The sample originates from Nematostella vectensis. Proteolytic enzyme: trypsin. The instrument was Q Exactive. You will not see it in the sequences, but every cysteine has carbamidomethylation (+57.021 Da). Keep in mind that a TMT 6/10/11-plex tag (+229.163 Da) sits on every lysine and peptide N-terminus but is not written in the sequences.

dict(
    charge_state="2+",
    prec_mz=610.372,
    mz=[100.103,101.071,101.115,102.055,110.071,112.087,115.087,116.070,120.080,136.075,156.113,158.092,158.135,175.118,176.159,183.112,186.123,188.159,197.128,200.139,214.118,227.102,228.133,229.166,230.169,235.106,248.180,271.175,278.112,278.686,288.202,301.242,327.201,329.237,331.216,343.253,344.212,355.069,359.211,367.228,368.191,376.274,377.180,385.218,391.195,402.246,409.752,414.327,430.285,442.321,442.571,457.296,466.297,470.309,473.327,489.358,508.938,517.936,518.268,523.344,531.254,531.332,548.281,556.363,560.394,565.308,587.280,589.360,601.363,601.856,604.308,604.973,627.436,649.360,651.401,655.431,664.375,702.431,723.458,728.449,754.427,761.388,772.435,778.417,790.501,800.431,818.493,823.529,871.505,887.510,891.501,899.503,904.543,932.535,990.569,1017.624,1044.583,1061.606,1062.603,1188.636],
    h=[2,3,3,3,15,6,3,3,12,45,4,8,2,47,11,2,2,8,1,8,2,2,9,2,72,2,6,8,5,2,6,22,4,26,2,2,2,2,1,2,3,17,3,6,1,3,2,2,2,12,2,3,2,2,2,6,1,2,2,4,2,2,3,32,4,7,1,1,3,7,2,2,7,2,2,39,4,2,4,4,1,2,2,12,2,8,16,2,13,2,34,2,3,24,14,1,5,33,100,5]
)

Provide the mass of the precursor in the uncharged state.
Taking the proton mass 1.00728 off the m/z and then multiplying by 2 gives 1218.729 Da.

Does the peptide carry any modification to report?
No, nothing to report.

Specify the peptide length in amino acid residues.
Number of residues: 8.

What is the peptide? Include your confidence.
1. VINVYNIR [0.99]

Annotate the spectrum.
112.087 is imm. R-17, 136.075 is imm. Y, 158.092 is y1-17, 175.118 is y1, 186.123 is internal NV-28, 200.139 is internal IN-28, 214.118 is internal NV, 228.133 is internal IN, 230.169 is tag ion, 271.175 is y2-17, 278.112 is internal YN, 288.202 is y2, 301.242 is a1, 327.201 is internal INV, 329.237 is b1, 377.180 is internal NVY, 385.218 is y3-17, 391.195 is internal YNI, 402.246 is y3, 414.327 is a2, 442.321 is b2, 548.281 is y4-17, 556.363 is b3, 565.308 is y4, 601.363 is precursor-18^2, 601.856 is precursor-17^2, 627.436 is a4, 655.431 is b4, 664.375 is y5, 761.388 is y6-17, 778.417 is y6, 790.501 is a5, 818.493 is b5, 891.501 is y7, 904.543 is a6, 932.535 is b6

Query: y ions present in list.
y1, y2, y3, y4, y5, y6 and y7.

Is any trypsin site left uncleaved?
It has none.